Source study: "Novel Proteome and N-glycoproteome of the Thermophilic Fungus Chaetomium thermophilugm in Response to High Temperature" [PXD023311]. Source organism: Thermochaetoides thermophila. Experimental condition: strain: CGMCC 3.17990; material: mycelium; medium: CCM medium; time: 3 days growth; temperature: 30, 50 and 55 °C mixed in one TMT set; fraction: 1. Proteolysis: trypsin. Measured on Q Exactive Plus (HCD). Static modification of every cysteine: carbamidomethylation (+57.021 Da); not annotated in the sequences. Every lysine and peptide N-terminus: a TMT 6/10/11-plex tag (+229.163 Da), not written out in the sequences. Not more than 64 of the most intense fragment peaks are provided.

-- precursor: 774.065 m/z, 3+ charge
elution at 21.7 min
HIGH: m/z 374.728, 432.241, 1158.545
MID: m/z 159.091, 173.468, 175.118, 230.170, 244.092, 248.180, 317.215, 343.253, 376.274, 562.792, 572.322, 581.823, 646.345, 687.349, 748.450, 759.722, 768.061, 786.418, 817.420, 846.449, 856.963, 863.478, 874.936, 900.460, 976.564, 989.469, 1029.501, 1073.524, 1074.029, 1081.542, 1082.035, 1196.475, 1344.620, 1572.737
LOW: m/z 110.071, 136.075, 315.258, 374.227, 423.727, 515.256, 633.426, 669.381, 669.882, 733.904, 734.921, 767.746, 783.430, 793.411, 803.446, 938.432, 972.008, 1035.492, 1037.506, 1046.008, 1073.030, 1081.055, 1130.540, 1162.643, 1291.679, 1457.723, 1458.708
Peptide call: LNDDVNEEWIN(+0.98)DKTR - 0.99
Monoisotopic mass: 2319.1748 Da
Explained intensity: 68%
Cleavages seen: 12 of 14
Protein: NADH-ubiquinone oxidoreductase 78 kDa subunit, mitochondrial (CTHT_0005960, G0RYA1)
Position in protein: 289-303
Precursor neutral mass: 2319.173 Da
Order taken from the database: N2-D3, K13-T14
Matched peaks:
175.118  y1
633.426  y3
317.215  y3^2
748.450  y4
374.728  y4^2
863.478  y5
432.241  y5^2
976.564  y6
1162.643  y7
581.823  y7^2
1291.679  y8
646.345  y8^2
817.420  y11^2
874.936  y12^2
989.469  y14^2
343.253  b1
572.322  b3
687.349  b4
786.418  b5
900.460  b6
1029.501  b7
1158.545  b8
1344.620  b9
1572.737  b11
846.449  y5-NH3
423.727  y5-NH3^2
315.258  a1
768.061  p-H2O^3
244.092  NE internal
159.091  Imm-W
230.170  tag ion